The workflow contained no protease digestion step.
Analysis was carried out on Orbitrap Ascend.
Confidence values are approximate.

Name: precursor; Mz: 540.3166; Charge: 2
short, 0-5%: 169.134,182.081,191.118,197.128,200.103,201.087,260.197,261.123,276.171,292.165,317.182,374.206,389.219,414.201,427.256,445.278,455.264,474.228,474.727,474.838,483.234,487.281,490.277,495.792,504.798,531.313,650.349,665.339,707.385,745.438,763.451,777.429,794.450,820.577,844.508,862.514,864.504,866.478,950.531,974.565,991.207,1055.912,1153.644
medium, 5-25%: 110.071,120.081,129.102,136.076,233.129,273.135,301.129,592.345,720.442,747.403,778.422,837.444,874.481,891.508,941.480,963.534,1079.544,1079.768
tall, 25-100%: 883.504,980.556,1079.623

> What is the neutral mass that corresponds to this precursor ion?
First m/z − 1.00728, then × 2: 1078.619 Da.

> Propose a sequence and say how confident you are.
VPYKFKVQA (almost certain, 99%)

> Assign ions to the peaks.
980.556: y8+, 1079.623: p+, 883.504: y7+, 720.442: y6+, 592.345: y5+, 963.534: y8-NH3+, 136.076: Y immonium, 120.081: F immonium, 233.129: int. PY-CO, 169.134: a2+, 201.087: y2-NH3+, 200.103: y2-H2O+, 862.514: b7+, 763.451: b6+, 866.478: y7-NH3+, 276.171: int. KF, 495.792: b8++, 389.219: int. PYK, 197.128: b2+, 261.123: int. PY, 445.278: y4+, 531.313: p-H2O++, 292.165: int. YK, 317.182: y3+, 487.281: b8-NH3++, 745.438: b6-H2O+, 844.508: b7-H2O+

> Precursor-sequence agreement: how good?
Theoretical m/z = 540.3160, thus error = +1.0 ppm.